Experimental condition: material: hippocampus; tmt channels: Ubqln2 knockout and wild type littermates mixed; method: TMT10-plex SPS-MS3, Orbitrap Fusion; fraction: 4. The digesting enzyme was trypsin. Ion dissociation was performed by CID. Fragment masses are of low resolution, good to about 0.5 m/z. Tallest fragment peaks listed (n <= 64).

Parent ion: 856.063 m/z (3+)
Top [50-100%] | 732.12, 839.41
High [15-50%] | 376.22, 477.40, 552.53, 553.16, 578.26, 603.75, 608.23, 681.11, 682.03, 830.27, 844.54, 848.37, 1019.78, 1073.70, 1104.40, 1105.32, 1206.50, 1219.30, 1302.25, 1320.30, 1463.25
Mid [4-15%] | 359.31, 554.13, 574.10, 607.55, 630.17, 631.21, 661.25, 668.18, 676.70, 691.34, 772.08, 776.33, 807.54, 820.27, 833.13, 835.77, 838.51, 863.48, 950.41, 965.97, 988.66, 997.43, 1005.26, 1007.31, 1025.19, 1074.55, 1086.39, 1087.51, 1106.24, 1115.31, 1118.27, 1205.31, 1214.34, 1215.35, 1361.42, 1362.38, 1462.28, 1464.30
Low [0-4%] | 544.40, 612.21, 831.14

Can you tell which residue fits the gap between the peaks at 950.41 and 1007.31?
Taking the difference yields 56.90, in agreement with glycine (G), residue mass 57.02.

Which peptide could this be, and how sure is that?
- (tmt)-EPSSPGTDDVFTPGSSDSPSSQR (confidence 0.99)

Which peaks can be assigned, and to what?
b1 359.31
y4 477.40
y11^2 553.16
y5 574.10
y12^2 603.75
b4-H2O 612.21
b4 630.17
b4 13C 631.21
y6 661.25
y13^2 676.70
b11^2 681.11
b12^2 732.12
y7 776.33
y8 863.48
y9 950.41
y10 1007.31
y11-H2O 1086.39
y11-H2O 13C 1087.51
y11 or y22^2 1104.40
b9 1115.31
y12 1205.31
b10 1214.34
b10 13C 1215.35
b11 1361.42

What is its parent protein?
Sodium/hydrogen exchanger 1 (Slc9a1, Q61165, Mus musculus), residues 773 to 795.

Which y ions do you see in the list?
y4, y5, y6, y7, y8, y9, y10, y11, y12 and y13.

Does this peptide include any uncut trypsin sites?
No missed sites.

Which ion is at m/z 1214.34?
The m/z 1214.34 peak is b10, meaning the first 10 residues (EPSSPGTDDV), charge 1+.